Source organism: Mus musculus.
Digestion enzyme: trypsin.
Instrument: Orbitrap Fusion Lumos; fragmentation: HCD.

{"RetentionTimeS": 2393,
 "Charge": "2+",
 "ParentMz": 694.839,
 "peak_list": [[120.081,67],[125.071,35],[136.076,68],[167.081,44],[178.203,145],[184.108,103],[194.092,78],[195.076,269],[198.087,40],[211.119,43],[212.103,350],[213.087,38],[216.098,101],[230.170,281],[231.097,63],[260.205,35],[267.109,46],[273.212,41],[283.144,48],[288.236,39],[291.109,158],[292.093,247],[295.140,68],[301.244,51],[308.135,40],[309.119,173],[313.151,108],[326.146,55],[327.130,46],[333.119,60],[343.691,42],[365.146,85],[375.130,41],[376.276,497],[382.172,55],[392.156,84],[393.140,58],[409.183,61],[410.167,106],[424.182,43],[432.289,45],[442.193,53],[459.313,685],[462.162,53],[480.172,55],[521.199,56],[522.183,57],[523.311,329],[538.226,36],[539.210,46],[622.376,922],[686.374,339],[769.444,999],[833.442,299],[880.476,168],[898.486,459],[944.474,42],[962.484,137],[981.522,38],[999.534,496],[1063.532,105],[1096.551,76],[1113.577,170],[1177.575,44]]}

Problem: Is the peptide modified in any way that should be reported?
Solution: Yes: oxidation on M8 and a TMT 6/10/11-plex tag on K9.

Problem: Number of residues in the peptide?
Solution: Residues: 9.

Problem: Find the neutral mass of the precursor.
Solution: The m/z less the proton mass (1.00728), all multiplied by 2, is 1387.663 Da.

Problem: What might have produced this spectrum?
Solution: NPNTEFYM(ox)K(tmt)
How sure: 99%

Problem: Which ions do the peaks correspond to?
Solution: y4-64 = 769.444, y3-64 = 622.376, y2-64 = 459.313, y1 = 376.276, y6-64 = 999.534, y5-64 = 898.486, b2 = 212.103, y3 = 686.374, y2 = 523.311, y4 = 833.442, tag ion = 230.170, b2-17 = 195.076, b3-17 = 309.119, y7-64 = 1113.577, y5 = 962.484, int. PNT = 313.151, b4-17 = 410.167, y6 = 1063.532, a2 = 184.108, b2-18 = 194.092, Imm-Y = 136.076, int. PNT-18 = 295.140, Imm-F = 120.081, b4-18 = 409.183, b3 = 326.146, int. PNTE = 442.193, b5-17 = 539.210, y7 = 1177.575, y5-18 = 944.474, b3-18 = 308.135, b5-18 = 538.226